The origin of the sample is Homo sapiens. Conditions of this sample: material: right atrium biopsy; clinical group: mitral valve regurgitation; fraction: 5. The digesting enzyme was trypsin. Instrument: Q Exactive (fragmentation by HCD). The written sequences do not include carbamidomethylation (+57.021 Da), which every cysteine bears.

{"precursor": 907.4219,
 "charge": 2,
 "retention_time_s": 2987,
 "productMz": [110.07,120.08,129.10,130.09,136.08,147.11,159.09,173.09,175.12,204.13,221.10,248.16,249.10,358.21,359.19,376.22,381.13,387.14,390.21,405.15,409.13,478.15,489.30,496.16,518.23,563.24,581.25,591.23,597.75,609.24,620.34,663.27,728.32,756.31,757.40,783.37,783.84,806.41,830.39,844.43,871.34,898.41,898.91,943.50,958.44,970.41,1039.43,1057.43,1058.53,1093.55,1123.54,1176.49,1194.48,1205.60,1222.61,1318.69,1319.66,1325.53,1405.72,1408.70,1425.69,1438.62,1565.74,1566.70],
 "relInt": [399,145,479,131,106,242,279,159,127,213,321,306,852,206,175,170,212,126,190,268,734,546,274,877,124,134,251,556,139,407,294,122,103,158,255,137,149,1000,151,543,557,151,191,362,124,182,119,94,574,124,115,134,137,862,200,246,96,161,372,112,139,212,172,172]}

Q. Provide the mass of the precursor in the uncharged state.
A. Mass (neutral) 1812.829 Da, computed as (m/z − 1.00728) × 2.

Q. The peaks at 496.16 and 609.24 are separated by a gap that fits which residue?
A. Difference 113.08, in line with leucine or isoleucine (L/I) (residue mass 113.08).

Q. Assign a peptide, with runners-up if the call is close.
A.
  (pyro)-QHCSLFDVSHMLQTK | 99%

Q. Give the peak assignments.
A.
* 147.11 = y1+
* 248.16 = y2+
* 376.22 = y3+
* 489.30 = y4+
* 620.34 = y5+
* 757.40 = y6+
* 844.43 = y7+
* 943.50 = y8+
* 1058.53 = y9+
* 1205.60 = y10+
* 1318.69 = y11+
* 1405.72 = y12+
* 1565.74 = y13+
* 783.37 = y13++
* 249.10 = b2+
* 409.13 = b3+
* 496.16 = b4+
* 609.24 = b5+
* 756.31 = b6+
* 871.34 = b7+
* 970.41 = b8+
* 1057.43 = b9+
* 597.75 = b10++
* 1325.53 = b11+
* 663.27 = b11++
* 1438.62 = b12+
* 783.84 = b13++
* 129.10 = y1-H2O+
* 130.09 = y1-NH3+
* 358.21 = y3-H2O+
* 359.19 = y3-NH3+
* 478.15 = b4-H2O+
* 591.23 = b5-H2O+
* 1039.43 = b9-H2O+
* 1176.49 = b10-H2O+
* 221.10 = a2+
* 381.13 = a3+
* 581.25 = a5+
* 728.32 = a6+
* 898.41 = parent-H2O++
* 898.91 = parent-NH3++
* 110.07 = imm H
* 120.08 = imm F

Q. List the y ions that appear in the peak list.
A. y1, y2, y3, y4, y5, y6, y7, y8, y9, y10, y11, y12 and y13.

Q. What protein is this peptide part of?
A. Aminomethyltransferase, mitochondrial (AMT, P48728), residues 74 to 88.